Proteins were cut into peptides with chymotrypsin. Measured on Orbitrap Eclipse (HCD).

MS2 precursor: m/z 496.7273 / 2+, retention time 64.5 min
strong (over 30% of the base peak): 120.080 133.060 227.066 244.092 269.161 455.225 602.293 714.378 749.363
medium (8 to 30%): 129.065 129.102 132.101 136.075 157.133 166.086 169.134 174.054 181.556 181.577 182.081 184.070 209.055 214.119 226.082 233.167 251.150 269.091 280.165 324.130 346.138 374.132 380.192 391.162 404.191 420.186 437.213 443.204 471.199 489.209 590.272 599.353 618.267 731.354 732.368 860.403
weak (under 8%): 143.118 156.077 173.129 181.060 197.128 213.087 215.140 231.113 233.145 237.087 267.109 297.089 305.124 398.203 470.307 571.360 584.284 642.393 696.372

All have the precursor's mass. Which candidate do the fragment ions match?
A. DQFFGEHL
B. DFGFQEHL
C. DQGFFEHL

Answer: A

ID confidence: very strong
Ion assignments: 120.080 -> imm(F), 132.101 -> y1, 226.082 -> b2-H2O, 227.066 -> b2-NH3, 244.092 -> b2, 251.150 -> y2-H2O, 267.109 -> internal EH, 269.161 -> y2, 324.130 -> internal GEH, 374.132 -> b3-NH3, 380.192 -> y3-H2O, 391.162 -> b3, 398.203 -> y3, 437.213 -> y4-H2O, 455.225 -> y4, 471.199 -> internal FGEH, 584.284 -> y5-H2O, 602.293 -> y5, 731.354 -> y6-H2O, 749.363 -> y6, 860.403 -> y7-NH3